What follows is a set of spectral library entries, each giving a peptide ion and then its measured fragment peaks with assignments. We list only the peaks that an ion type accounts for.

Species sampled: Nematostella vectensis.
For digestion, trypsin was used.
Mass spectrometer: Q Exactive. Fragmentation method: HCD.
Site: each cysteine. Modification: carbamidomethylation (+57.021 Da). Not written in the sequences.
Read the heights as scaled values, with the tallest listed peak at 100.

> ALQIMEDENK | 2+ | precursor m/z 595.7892
```
84.04 Th, 33 <Imm-E-H2O>
84.08 Th, 57 <Imm-K-NH3>
86.10 Th, 80 <Imm-L/I>
87.06 Th, 4 <Imm-N>
101.07 Th, 84 <Imm-Q>
101.11 Th, 5 <Imm-K>
104.05 Th, 22 <Imm-M>
129.10 Th, 71 <y1-H2O>
130.09 Th, 12 <y1-NH3>
147.11 Th, 26 <y1>
157.13 Th, 100 <a2>
185.13 Th, 48 <b2>
214.15 Th, 11 <internal-LQ-CO>
242.15 Th, 18 <internal-LQ>
244.13 Th, 6 <y2-NH3>
261.09 Th, 4 <internal-ME>
261.16 Th, 25 <y2>
313.19 Th, 47 <b3>
383.16 Th, 5 <y6²⁺>
390.20 Th, 6 <y3>
494.72 Th, 31 <y8-H2O²⁺>
505.22 Th, 15 <y4>
634.27 Th, 22 <y5>
765.31 Th, 49 <y6>
878.39 Th, 39 <y7>
989.42 Th, 16 <y8-NH3>
1006.45 Th, 7 <y8>
```
Certainty: almost certain

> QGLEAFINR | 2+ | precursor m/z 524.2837
```
84.04 Th, 23 <Imm-E-H2O>
86.10 Th, 100 <Imm-L/I>
101.07 Th, 13 <a1>
102.06 Th, 23 <Imm-E>
112.09 Th, 2 <Imm-R-NH3>
120.08 Th, 14 <Imm-F>
158.09 Th, 4 <a2>
168.08 Th, 25 <b2-H2O>
169.06 Th, 4 <b2-NH3>
175.12 Th, 18 <y1>
186.09 Th, 15 <b2>
215.14 Th, 3 <internal-LE-CO>
243.13 Th, 12 <internal-LE>
272.13 Th, 8 <y2-NH3>
275.16 Th, 3 <y4²⁺>
281.16 Th, 8 <b3-H2O>
282.14 Th, 13 <b3-NH3>
289.16 Th, 15 <y2>
299.17 Th, 9 <b3>
314.17 Th, 3 <internal-LEA>
385.22 Th, 3 <y3-NH3>
402.24 Th, 19 <y3>
410.20 Th, 3 <b4-H2O>
411.19 Th, 4 <b4-NH3>
482.23 Th, 4 <b5-NH3>
515.28 Th, 61 <precursor-H2O²⁺>
549.31 Th, 32 <y4>
620.35 Th, 39 <y5>
731.38 Th, 4 <y6-H2O>
749.39 Th, 24 <y6>
862.47 Th, 4 <y7>
```
Certainty: almost certain

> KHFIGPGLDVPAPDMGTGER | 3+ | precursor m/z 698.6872
```
155.08 Th, 8 <internal-GP>
169.10 Th, 24 <internal-PA>
175.12 Th, 14 <y1>
197.13 Th, 15 <internal-VP>
213.09 Th, 17 <internal-PD>
233.17 Th, 16 <internal-FI-CO>
261.16 Th, 14 <internal-FI>
266.16 Th, 11 <b2>
383.19 Th, 8 <internal-PGLD>
431.69 Th, 53 <y8²⁺>
483.27 Th, 36 <b9²⁺>
515.74 Th, 15 <y10²⁺>
519.24 Th, 16 <y5>
526.31 Th, 10 <b4>
532.80 Th, 15 <b10²⁺>
650.29 Th, 39 <y6>
765.32 Th, 16 <y7>
862.37 Th, 92 <y8>
933.40 Th, 13 <y9>
965.51 Th, 32 <b9>
1030.46 Th, 100 <y10>
1036.59 Th, 8 <a10>
1064.59 Th, 37 <b10>
```
Certainty: almost certain

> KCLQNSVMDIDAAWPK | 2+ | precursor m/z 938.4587
```
129.10 Th, 42 <y1-H2O>
130.09 Th, 7 <y1-NH3>
133.04 Th, 5 <Imm-C(cam)>
147.11 Th, 17 <y1>
159.09 Th, 34 <Imm-W>
226.15 Th, 22 <y2-H2O>
244.17 Th, 100 <y2>
246.13 Th, 4 <internal-CL-CO>
272.11 Th, 4 <b2-NH3>
274.12 Th, 4 <internal-CL>
289.13 Th, 6 <b2>
402.22 Th, 4 <b3>
430.24 Th, 24 <y3>
501.28 Th, 4 <y4>
572.32 Th, 16 <y5>
644.31 Th, 5 <b5>
652.80 Th, 4 <b11²⁺>
830.41 Th, 5 <b7>
915.45 Th, 5 <y8>
929.44 Th, 6 <precursor-H2O²⁺>
961.46 Th, 4 <b8>
1046.49 Th, 8 <y9>
1076.49 Th, 8 <b9>
1145.57 Th, 6 <y10>
1232.60 Th, 15 <y11>
1329.63 Th, 4 <y12-NH3>
1346.65 Th, 15 <y12>
1446.67 Th, 18 <b13>
1632.74 Th, 18 <b14>
```
Certainty: almost certain